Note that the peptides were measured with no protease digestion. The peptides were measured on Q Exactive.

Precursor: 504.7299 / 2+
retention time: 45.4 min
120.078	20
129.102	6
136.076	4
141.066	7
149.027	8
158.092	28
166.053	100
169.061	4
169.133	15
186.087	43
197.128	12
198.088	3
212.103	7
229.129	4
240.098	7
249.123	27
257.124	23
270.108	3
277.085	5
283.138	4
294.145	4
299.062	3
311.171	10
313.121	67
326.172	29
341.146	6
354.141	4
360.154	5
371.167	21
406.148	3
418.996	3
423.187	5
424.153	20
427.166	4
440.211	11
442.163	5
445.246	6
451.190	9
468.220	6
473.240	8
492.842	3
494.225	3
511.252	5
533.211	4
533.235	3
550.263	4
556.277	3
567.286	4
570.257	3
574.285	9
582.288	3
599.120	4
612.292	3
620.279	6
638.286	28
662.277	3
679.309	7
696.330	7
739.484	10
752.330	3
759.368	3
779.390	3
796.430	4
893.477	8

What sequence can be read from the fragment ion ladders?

The neutral mass calculated from the precursor m/z 504.7299 and charge 2+ is 1007.445 Da.

Start at 19.018 (water plus a proton) and follow the y series from the C-terminus:
y1 166.053: +147.035 = M(+15.99)
y2 313.121: +147.068 = F
y3 442.163: +129.042 = E
y5 638.286: +196.123 = a gap, perhaps P + V
y6 752.330: +114.044 = N
Whole peptide (MH+) minus the last y ion: 256.12 = a gap consistent with Q + Q

b ions, from the N-terminus, starting at a proton (1.007):
b2 186.087: +185.080 = a gap, perhaps A + N, or G + Q
b3 257.124: +71.037 = A
b4 371.167: +114.043 = N
b5 468.220: +97.053 = P
b6 567.286: +99.066 = V
b7 696.330: +129.044 = E
Step from the final b ion to the whole peptide (MH+ - H2O): 294.11 = a gap, perhaps F + M(+15.99), or M + Y

These steps get as far as [185.080 Da]ANPVEFM(ox), leaving the gaps open.

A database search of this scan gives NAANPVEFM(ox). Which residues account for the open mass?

NA weighs 185.080, for the gap of 185.080.
Calculated mass 1007.438 Da; observed 1007.445 Da.

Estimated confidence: secure
Peak identities: 166.053 is y1; 313.121 is y2; 442.163 is y3; 638.286 is y5; 752.330 is y6; 186.087 is b2; 257.124 is b3; 371.167 is b4; 468.220 is b5; 567.286 is b6; 696.330 is b7; 249.123 is y2-64; 424.153 is y3-18; 574.285 is y5-64; 620.279 is y5-18; 759.368 is y7-64; 169.061 is b2-17; 240.098 is b3-17; 354.141 is b4-17; 451.190 is b5-17; 550.263 is b6-17; 679.309 is b7-17; 158.092 is a2; 229.129 is a3; 169.133 is internal-PV-28; 197.128 is internal-PV; 212.103 is internal-NP; 283.138 is internal-ANP; 311.171 is internal-NPV; 326.172 is internal-PVE; 440.211 is internal-NPVE; 473.240 is internal-PVEF; 120.078 is imm F